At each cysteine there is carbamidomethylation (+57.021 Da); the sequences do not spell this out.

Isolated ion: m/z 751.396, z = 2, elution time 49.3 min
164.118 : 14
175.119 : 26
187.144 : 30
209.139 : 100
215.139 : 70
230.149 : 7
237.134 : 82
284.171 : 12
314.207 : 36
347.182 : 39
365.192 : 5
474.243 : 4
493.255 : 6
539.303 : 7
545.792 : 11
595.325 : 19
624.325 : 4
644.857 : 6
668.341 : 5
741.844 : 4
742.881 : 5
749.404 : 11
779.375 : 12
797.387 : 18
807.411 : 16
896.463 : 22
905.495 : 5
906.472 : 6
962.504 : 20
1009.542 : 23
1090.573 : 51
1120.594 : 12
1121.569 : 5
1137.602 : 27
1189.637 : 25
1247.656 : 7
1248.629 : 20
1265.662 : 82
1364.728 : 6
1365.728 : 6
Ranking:
* HVQQLVEENHLR (0.99)
Modifications: none
Elemental formula: C64H104N22O20
Calculated mass: 1500.7797 Da
Matched intensity: 58%
Cleavages seen: 9 of 11
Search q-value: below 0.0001
From protein: Isocitrate dehydrogenase [NADP] (icd, Q5LKR6)
Species: Ruegeria pomeroyi
Measured neutral mass: 1500.777 Da
Stretches of unproven order: N9-L11
Peak labels:
ion	m/z
y1	175.119
a2	209.139
b2	237.134
b3-H2O	347.182
b3	365.192
b4	493.255
y4	539.303
y10-H2O^2	624.325
y5	668.341
precursor-NH3^2	742.881
y6-H2O	779.375
y6	797.387
y7	896.463
y8	1009.542
y9	1137.602
y10-H2O	1247.656
y10-NH3	1248.629
y10	1265.662
y11	1364.728
y11 13C	1365.728

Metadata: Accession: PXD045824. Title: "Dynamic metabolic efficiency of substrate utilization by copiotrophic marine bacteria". Species listed for the study: Alteromonas macleodii and Ruegeria pomeroyi DSS-3. Recorded for this sample: strain: DSS-3; material: cells; medium: acetate. The protease here was trypsin. MS used: Orbitrap Fusion.